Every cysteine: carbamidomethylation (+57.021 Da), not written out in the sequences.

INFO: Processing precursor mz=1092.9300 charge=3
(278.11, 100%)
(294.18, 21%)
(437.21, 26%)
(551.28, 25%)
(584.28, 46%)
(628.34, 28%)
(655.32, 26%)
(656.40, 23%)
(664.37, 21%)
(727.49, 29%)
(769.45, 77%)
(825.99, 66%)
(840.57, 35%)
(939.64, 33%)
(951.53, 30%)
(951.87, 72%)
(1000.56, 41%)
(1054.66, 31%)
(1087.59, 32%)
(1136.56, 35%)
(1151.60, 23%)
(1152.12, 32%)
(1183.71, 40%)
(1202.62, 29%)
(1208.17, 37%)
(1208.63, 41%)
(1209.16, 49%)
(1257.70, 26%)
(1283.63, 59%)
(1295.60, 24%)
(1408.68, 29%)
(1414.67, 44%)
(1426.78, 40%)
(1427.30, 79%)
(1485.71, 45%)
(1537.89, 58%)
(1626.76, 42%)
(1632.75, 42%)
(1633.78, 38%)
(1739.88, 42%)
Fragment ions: 278.11 b2, 656.40 y12^2, 727.49 y7, 769.45 y14^2, 825.99 y15^2, 840.57 y8, 939.64 y9, 951.53 y26^3, 951.87 y26^3 isotope, 1000.56 y27^3, 1054.66 y10, 1183.71 y11, 1208.17 y22^2, 1257.70 y23^2, 1426.78 y26^2, 1427.30 y26^2 isotope, 1537.89 y14, 1739.88 b15
Top candidate: YNFPLQVIDHNLGDIPEKEDVLVVLGLAR
Confidence: 0.90
Other contenders: none in contention
Bond coverage: 12 of 28 | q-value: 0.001 | Source protein: Dual OB-containing domain-containing protein (NEMVEDRAFT_v1g245911, A7SKQ0) | Neutral mass: 3275.768 Da

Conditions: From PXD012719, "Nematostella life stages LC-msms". The sample analysed here came from Nematostella vectensis. Protein digestion was performed with trypsin. Fragmentation was carried out by HCD, with Q Exactive as the instrument.